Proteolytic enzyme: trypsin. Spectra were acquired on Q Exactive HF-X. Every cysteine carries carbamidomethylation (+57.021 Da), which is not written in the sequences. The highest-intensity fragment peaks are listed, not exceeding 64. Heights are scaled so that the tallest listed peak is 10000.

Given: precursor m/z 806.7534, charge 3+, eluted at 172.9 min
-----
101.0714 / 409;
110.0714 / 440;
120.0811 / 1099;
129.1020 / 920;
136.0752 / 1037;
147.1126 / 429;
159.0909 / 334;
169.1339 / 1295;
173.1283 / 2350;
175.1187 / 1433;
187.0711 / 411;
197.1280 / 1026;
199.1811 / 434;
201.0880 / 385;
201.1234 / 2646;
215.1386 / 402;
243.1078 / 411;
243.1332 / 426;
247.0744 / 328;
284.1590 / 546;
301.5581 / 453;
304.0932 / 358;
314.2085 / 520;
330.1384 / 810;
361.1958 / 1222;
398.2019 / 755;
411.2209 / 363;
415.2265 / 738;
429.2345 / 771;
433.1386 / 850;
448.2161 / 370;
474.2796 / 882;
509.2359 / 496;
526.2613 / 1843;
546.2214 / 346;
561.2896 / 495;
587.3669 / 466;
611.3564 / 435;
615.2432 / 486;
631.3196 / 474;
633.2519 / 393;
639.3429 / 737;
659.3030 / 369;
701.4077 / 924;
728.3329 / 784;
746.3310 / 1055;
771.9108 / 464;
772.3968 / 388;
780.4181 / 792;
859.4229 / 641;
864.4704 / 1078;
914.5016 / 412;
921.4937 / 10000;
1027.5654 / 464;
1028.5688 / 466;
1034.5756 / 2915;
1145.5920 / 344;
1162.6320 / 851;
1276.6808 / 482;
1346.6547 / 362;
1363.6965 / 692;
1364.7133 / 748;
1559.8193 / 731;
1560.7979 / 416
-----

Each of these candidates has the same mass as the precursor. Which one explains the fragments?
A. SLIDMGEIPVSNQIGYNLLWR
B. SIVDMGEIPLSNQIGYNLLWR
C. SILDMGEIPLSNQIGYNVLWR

SLIDMGEIPVSNQIGYNLLWR, labeled A.

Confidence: 99%
Fragment matches: 101.07 (imm. Q), 136.08 (imm. Y), 159.09 (imm. W), 169.13 (int PV-CO), 173.13 (a2), 175.12 (y1), 187.07 (int GE), 197.13 (int PV), 201.12 (b2), 215.14 (int EI-CO), 243.11 (int NQ), 243.13 (int EI), 247.07 (int DM), 284.16 (int PVS), 304.09 (int DMG), 314.21 (b3), 330.14 (int SNQ), 361.20 (y2), 398.20 (int PVSN), 411.22 (b4-H2O), 429.23 (b4), 433.14 (int DMGE), 448.22 (int IGYN), 474.28 (y3), 526.26 (int PVSNQ), 587.37 (y4), 639.34 (int PVSNQI), 701.41 (y5), 728.33 (b7-H2O), 746.33 (b7), 771.91 (y13-NH3^2), 780.42 (y13^2), 859.42 (b8), 864.47 (y6), 921.49 (y7), 1034.58 (y8), 1145.59 (y9-NH3), 1162.63 (y9), 1276.68 (y10), 1363.70 (y11), 1559.82 (y13)